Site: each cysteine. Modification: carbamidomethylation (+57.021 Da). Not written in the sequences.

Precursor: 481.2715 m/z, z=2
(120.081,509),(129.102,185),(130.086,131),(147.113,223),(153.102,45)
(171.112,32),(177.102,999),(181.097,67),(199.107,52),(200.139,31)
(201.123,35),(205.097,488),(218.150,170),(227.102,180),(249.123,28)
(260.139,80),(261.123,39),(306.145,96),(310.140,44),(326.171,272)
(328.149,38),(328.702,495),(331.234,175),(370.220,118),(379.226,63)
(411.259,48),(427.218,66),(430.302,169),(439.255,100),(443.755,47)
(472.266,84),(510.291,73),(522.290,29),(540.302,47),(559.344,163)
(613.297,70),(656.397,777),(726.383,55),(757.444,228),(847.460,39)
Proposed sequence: GFTPEVLAK - 99%
Elemental formula: C45H72N10O13
Calculated monoisotopic mass: 960.5280 Da
Error: +0.4 ppm
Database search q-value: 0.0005
Measured neutral mass: 960.528 Da
Peptide ends: one end was not made by the enzyme
Peak labels: 147.113 y1; 218.150 y2; 331.234 y3; 430.302 y4; 559.344 y5; 656.397 y6; 328.702 y6++; 757.444 y7; 379.226 y7++; 205.097 b2; 306.145 b3; 129.102 y1-H2O; 130.086 y1-NH3; 200.139 y2-H2O; 201.123 y2-NH3; 370.220 y7-H2O++; 443.755 y8-H2O++; 613.297 b6-H2O; 726.383 b7-H2O; 177.102 a2; 472.266 precursor-H2O++; 171.112 internal TP-CO; 181.097 internal TP-H2O; 199.107 internal TP; 227.102 internal PE; 249.123 internal FT; 310.140 internal TPE-H2O; 326.171 internal PEV; 328.149 internal TPE; 427.218 internal TPEV; 439.255 internal PEVL; 510.291 internal PEVLA; 120.081 imm. F

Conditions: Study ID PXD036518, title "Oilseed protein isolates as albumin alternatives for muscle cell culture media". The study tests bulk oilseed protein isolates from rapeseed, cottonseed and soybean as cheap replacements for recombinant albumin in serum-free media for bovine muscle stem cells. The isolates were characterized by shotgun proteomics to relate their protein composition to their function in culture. Sample conditions: organism: Brassica napus; material: rapeseed protein isolate; extract: alkaline extraction, acid precipitation, soluble at pH 7.2, ultrafiltration 3 kDa. Digestion of the proteins employed trypsin. MS instrument: Orbitrap Exploris 480 | fragmentation: HCD.